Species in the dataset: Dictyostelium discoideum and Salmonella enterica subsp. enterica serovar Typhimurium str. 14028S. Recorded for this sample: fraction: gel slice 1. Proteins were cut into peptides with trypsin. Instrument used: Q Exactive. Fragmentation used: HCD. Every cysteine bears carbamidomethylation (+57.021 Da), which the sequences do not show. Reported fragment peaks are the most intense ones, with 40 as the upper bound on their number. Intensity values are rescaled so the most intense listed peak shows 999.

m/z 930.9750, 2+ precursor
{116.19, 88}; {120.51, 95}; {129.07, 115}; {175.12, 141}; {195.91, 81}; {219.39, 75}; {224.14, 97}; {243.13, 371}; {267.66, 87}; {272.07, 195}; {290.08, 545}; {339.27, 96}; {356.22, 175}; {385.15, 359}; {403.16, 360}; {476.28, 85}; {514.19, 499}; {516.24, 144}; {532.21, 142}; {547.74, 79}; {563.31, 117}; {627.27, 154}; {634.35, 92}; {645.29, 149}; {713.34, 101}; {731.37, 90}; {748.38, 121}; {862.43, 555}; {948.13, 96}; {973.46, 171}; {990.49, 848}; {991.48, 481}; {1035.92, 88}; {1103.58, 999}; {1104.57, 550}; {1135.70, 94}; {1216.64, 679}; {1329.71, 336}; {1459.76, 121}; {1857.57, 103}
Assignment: ECLELLLQNNASTSLR [0.99]
Modifications: only the fixed ones
Molecular formula: C77H133N23O28S
Theoretical neutral mass: 1859.9411 Da
Mass error: -3.0 ppm
Matched intensity: 63%
Bonds covered: 12 of 15
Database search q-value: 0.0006
Neutral mass: 1859.935 Da
Order not shown by the fragments: E1-C2, T13-L15
Peaks accounted for:
175.12 → y1
243.13 → int LE
272.07 → b2-H2O
290.08 → b2
356.22 → int LEL
385.15 → b3-H2O
403.16 → b3
476.28 → y4
514.19 → b4-H2O
516.24 → int CLEL
532.21 → b4
563.31 → y5
627.27 → b5-H2O
634.35 → y6
645.29 → b5
731.37 → y7-NH3
748.38 → y7
862.43 → y8
990.49 → y9
1103.58 → y10